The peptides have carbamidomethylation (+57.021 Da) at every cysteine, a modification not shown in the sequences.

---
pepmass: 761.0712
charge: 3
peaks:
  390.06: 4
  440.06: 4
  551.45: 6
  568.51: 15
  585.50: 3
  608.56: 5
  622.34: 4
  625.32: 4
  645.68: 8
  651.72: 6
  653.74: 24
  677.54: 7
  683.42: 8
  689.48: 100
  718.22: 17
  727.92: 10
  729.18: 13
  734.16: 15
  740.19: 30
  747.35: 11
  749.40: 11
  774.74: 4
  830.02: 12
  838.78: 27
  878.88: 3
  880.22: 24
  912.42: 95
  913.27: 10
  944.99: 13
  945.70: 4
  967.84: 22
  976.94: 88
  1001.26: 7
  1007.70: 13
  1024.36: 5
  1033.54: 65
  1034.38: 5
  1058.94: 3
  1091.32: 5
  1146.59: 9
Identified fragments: y7^2+ at 440.06; y4 at 551.45; y9^2+ at 568.51; y15^3+ at 608.56; y5 at 622.34; y10^2+ at 625.32; y16^3+ at 651.72; y11^2+ at 653.74; y17^3+ at 689.48; y12^2+ at 718.22; b6 at 734.16; y13^2+ at 774.74; y14^2+ at 838.78; y15^2+ at 912.42; y16-H2O^2+ at 967.84; y16^2+ at 976.94; y8 at 1007.70; y17-H2O^2+ at 1024.36; b9 or y17^2+ at 1033.54; b10 at 1146.59
Interpretation: TDLEM(ox)QIEGLKEE(me)LAYLKK
Confidence: low, 60%
Lower-ranked matches: TDLEM(ox)QIEGLKE(me)ELAYLKK, very low, 15%
Same sequence; the site is what is uncertain.

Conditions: In terms of species, the sample is from Homo sapiens. Conditions of this sample: strain: MCF-7; material: cells; extract: immunoprecipitate, in-gel trypsin digest. Digestion enzyme: trypsin. MS2 resolution: low (0.5 m/z tolerance).